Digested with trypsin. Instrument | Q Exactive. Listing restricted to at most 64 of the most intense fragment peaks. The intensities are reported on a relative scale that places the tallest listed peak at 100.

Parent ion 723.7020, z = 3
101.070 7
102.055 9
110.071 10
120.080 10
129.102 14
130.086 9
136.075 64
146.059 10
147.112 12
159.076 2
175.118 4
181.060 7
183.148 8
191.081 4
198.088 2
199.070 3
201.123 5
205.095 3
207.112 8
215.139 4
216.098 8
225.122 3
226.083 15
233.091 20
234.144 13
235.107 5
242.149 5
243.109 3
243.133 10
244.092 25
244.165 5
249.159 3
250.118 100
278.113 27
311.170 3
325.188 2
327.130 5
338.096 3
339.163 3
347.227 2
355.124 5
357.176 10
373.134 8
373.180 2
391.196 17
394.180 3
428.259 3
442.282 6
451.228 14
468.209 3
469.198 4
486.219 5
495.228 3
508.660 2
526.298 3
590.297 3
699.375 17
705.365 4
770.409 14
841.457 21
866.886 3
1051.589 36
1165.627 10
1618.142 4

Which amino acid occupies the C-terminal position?
Lysine, i.e. K.

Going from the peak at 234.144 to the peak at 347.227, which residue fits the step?
The spacing comes out at 113.083. That corresponds to leucine or isoleucine (L/I), residue mass 113.084.

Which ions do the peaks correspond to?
[(147.112, "y1 +K"), (234.144, "y2 +S"), (347.227, "y3 +I"), (699.375, "y6 +HNT"), (770.409, "y7 +A"), (841.457, "y8 +A"), (1051.589, "y10 +PI"), (526.298, "y10²⁺"), (1165.627, "y11 +N"), (278.113, "b2 +NY"), (391.196, "b3 +I"), (129.102, "y1-H2O"), (130.086, "y1-NH3"), (373.180, "b3-H2O"), (250.118, "a2"), (198.088, "int NT-H2O"), (201.123, "int IS"), (215.139, "int TI"), (216.098, "int NT"), (225.122, "int IE-H2O"), (226.083, "int EN-H2O"), (242.149, "int LQ"), (243.109, "int QN"), (243.133, "int IE"), (244.092, "int EN"), (325.188, "int NPI"), (339.163, "int IEN-H2O"), (355.124, "int ENE-H2O"), (357.176, "int IEN"), (373.134, "int ENE"), (394.180, "int AAHN"), (486.219, "int IENE"), (101.070, "imm(Q)"), (102.055, "imm(E)"), (110.071, "imm(H)"), (136.075, "imm(Y)")]

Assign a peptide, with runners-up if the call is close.
NYIENELQNPIAAHNTISK
Confidence in the match: very strong, 99%
Not ruled out: nothing close

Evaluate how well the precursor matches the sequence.
Calculated m/z 723.7027 implies an error of -0.9 ppm.